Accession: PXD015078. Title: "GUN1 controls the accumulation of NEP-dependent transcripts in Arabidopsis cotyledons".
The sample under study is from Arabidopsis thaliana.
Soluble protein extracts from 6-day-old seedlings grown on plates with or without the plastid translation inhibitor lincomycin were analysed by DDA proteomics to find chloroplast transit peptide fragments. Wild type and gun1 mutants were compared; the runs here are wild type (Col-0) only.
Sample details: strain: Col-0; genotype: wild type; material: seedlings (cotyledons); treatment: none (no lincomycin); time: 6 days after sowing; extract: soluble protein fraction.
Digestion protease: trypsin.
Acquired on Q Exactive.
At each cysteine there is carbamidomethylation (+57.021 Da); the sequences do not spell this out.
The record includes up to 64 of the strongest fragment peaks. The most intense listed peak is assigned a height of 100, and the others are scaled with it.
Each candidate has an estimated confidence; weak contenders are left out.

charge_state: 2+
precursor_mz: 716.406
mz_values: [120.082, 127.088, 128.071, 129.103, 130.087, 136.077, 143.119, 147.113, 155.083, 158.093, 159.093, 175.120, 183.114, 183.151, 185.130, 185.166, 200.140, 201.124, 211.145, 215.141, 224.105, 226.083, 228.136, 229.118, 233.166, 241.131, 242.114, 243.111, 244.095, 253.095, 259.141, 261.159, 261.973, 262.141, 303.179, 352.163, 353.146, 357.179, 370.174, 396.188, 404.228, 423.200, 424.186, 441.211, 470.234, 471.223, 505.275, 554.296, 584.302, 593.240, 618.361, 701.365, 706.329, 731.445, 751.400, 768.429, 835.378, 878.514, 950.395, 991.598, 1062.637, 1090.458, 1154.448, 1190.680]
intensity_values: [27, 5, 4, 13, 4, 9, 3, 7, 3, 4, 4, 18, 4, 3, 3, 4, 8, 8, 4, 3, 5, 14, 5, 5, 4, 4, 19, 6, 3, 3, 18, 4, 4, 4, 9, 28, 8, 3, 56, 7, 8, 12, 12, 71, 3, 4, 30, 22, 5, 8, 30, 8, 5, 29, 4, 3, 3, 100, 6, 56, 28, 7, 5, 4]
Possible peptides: {"[Formyl]-VNQAIFLLTTGAR": "45%", "[Formyl]-VNQAIFLITTGAR": "45%"}
Leucine and isoleucine cannot be told apart here.
Neutral mass: 1430.797 Da
Fragment matches for the leading candidate:
120.082	immonium F
128.071	b1+
158.093	y1-NH3+
175.120	y1+
185.130	int AI
215.141	int LT
224.105	b2-H2O+
233.166	int IF-CO
242.114	b2+
243.111	int NQ
261.159	int IF
303.179	y3+
352.163	b3-H2O+
353.146	b3-NH3+
370.174	b3+
404.228	y4+
423.200	b4-H2O+
424.186	b4-NH3+
441.211	b4+
505.275	y5+
554.296	b5+
618.361	y6+
701.365	b6+
731.445	y7+
878.514	y8+
991.598	y9+
1062.637	y10+